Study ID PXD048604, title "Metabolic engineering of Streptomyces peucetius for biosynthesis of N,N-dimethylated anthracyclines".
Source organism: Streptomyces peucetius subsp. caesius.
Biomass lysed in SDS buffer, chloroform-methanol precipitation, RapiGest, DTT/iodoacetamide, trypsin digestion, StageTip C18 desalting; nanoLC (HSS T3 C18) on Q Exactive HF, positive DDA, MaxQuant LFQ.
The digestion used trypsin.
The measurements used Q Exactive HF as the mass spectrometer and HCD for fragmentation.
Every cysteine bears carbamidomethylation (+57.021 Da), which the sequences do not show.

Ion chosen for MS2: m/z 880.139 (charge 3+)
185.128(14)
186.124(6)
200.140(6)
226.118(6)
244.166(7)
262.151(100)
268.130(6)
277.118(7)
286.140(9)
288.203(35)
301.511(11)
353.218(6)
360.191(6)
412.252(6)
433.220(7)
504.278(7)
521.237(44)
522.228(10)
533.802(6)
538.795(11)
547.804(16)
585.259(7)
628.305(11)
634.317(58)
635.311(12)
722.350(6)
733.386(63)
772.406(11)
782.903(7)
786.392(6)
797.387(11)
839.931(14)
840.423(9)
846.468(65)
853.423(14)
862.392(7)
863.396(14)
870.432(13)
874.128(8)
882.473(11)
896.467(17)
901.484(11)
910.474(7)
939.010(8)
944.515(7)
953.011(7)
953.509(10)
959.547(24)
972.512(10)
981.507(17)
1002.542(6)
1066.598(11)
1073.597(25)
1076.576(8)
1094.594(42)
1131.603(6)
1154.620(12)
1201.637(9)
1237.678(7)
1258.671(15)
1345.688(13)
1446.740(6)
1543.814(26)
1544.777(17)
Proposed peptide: AIGDDRPQKLPTSGQNLLVLGSDSR picked at isotope +1 (90%)
Bonds covered: 16 of 24
Observed mass: 2637.395 Da (M+1 peak)
Ion assignments:
| m/z | ion |
|---|---|
| 185.128 | b2 |
| 226.118 | int. PQ |
| 262.151 | y2 |
| 286.140 | int. IGD |
| 521.237 | y5 |
| 538.795 | b10-H2O++ |
| 547.804 | b10++ |
| 585.259 | int. PTSGQN |
| 628.305 | b6 |
| 634.317 | y6 |
| 733.386 | y7 |
| 772.406 | y15++ |
| 782.903 | b15++ |
| 839.931 | b16++ |
| 846.468 | y8 |
| 853.423 | b8 |
| 874.128 | parent-NH3+++ |
| 896.467 | b17++ |
| 944.515 | b18-NH3++ |
| 953.011 | b18++ |
| 953.509 | b18++ M+1 |
| 959.547 | y9 |
| 981.507 | b9 |
| 1002.542 | b19++ |
| 1066.598 | a10 |
| 1073.597 | y10 |
| 1076.576 | b10-H2O |
| 1094.594 | b10 |
| 1201.637 | y11 |
| 1258.671 | y12 |
| 1345.688 | y13 |
| 1446.740 | y14 |
| 1543.814 | y15 |